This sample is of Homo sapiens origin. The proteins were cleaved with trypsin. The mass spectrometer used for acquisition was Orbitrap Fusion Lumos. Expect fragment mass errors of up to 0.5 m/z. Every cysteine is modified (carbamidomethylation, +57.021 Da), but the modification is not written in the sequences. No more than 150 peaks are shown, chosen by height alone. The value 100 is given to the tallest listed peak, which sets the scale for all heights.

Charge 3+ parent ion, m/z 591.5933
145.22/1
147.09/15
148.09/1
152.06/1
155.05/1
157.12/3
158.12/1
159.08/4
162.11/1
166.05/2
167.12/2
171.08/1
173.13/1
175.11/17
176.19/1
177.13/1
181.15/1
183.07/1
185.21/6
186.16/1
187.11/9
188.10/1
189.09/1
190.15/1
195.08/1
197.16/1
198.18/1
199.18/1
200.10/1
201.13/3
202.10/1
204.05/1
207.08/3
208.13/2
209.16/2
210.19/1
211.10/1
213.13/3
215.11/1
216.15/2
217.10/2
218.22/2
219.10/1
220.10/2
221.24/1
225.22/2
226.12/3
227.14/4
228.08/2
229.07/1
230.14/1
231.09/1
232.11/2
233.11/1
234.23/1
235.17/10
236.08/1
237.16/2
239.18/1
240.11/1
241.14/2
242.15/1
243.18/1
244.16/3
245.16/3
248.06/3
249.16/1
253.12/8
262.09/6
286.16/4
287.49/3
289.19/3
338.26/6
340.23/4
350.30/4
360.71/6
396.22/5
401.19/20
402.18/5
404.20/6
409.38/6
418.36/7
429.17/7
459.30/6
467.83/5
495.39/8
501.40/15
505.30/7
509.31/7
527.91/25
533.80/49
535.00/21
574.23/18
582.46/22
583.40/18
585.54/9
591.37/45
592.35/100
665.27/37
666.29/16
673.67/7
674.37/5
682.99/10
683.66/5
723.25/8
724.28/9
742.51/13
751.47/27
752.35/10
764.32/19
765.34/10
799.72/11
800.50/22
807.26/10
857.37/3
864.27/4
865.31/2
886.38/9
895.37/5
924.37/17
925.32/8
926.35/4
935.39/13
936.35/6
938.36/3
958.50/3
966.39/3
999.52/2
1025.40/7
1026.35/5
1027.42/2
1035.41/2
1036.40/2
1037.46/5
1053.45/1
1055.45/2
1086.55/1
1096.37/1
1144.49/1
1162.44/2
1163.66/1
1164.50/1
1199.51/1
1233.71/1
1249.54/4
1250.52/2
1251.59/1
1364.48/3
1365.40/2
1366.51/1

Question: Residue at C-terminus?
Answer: R (arginine).

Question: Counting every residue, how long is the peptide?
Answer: 15 residues long.

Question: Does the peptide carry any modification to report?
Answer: None.

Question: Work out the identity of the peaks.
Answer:
y13+++ or b14+++: 533.80
y5: 665.27
y12++: 751.47
y3: 401.19
y6: 764.32
y7: 924.37
y1: 175.11
y5 M+1: 666.29
y12+++: 501.40
a2: 147.09
y12-H2O++: 742.51
b14++ or y13++: 799.72
y6 M+1: 765.34
y11++: 682.99
p-H2O+++: 585.54
y7 M+1: 925.32
b9++: 505.30
y8: 1025.40
y3 M+1: 402.18
y8 M+1: 1026.35
y2-H2O: 286.16
y10: 1249.54
y11: 1364.48
y10 M+1: 1250.52
y11 M+1: 1365.40
y9: 1162.44

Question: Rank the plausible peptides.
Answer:
- SSPHDSHTCVTYPER, probability 0.99

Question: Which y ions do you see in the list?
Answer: y1, y3, y5, y6, y7, y8, y9, y10, y11 and y12.

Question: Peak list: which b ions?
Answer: b9.